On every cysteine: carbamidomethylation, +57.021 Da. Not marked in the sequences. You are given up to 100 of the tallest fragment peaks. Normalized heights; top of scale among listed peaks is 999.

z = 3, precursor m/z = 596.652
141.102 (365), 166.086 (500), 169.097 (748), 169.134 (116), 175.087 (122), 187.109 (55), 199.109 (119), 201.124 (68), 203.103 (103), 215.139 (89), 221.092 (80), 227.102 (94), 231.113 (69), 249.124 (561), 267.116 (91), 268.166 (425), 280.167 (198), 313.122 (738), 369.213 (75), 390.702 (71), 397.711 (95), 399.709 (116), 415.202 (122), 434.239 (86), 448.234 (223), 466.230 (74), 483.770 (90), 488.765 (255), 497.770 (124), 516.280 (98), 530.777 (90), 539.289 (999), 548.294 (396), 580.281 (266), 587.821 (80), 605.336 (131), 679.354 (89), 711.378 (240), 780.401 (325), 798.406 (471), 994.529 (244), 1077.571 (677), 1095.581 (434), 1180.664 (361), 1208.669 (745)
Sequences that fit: {"TPERLNSPVTIPAVM(ox)F": "99%"}
Mods: oxidation on M15
Intensity explained: 86%
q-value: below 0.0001
Protein: Prostaglandin E2 receptor EP4 subtype (Ptger4, P32240)
Location: 38-53
Taxon: Mus musculus
Precursor neutral mass: 1786.934 Da
Fragment ions: int PA-CO (141.10), y1 (166.09), int PA (169.10), b2 (199.11), int VT (201.12), int TI (215.14), int PE (227.10), y2-CH4SO (249.12), int PAV (268.17), y2 (313.12), b7-H2O^2 (390.70), b7^2 (399.71), int PAVM(ox) (415.20), b8^2 (448.23), b9-H2O^2 (488.77), b9^2 (497.77), y5-CH4SO (516.28), b10-H2O^2 (539.29), b10^2 (548.29), y5 (580.28), b6 (711.38), b7-H2O (780.40), b7 (798.41), b9 (994.53), y10 (1077.57), b10 (1095.58), a11 (1180.66), b11 (1208.67)

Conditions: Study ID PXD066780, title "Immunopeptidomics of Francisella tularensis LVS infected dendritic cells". Note that the peptides were measured with no protease digestion. Acquired on Q Exactive.